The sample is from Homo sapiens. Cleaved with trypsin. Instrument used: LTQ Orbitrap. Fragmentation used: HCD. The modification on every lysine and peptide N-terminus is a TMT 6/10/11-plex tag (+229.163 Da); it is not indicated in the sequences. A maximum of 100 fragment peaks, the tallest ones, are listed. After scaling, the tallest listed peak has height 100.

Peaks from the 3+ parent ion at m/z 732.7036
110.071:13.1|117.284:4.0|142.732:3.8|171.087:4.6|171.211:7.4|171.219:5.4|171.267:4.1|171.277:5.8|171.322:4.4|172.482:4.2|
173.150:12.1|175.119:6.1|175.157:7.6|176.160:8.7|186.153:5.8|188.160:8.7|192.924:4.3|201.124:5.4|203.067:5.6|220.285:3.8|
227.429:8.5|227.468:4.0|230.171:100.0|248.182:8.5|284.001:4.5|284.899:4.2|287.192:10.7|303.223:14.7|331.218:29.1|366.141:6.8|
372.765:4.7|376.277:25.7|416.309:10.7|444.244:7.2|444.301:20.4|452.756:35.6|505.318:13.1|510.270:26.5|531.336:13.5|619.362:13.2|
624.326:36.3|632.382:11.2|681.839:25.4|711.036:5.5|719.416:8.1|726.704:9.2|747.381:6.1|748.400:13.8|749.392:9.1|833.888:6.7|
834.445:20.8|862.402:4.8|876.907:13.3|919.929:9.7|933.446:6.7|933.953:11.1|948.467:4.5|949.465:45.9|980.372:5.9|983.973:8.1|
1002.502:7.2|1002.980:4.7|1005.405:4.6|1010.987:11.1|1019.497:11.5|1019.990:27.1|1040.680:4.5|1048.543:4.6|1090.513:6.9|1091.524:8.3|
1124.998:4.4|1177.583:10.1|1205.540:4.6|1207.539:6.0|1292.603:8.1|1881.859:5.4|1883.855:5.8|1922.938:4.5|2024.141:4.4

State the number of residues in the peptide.
The peptide has 15 residues.

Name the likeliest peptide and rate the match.
TLSTSDDVEDRENEK 99%

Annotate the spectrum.
internal-LS (201.124), internal-SD (203.067), cleaved tag (230.171), a1 (303.223), b1 (331.218), y1 (376.277), a2 (416.309), y5-NH3 2+ (444.244), b2 (444.301), y5 2+ (452.756), y2 (505.318), y6 2+ (510.270), b3 (531.336), y3 (619.362), y8 2+ (624.326), b4 (632.382), y9 2+ (681.839), b5 (719.416), precursor-H2O 3+ (726.704), y4 (748.400), b6 (834.445), y13 2+ (876.907), y14 2+ (933.446), y14 2+ M+1 (933.953), b7 (949.465), y6-NH3 (1002.502), b8 (1048.543), b9 (1177.583), b10 (1292.603)

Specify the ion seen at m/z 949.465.
The signal at m/z 949.465 corresponds to b7, namely the first 7 residues (TLSTSDD), charge 1+.

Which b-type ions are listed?
b1, b2, b3, b4, b5, b6, b7, b8, b9 and b10.

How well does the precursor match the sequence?
Referenced to the computed m/z of 732.7059, the error is -3.2 ppm.

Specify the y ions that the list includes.
y1, y2, y3, y4, y5, y6, y8, y9, y13 and y14.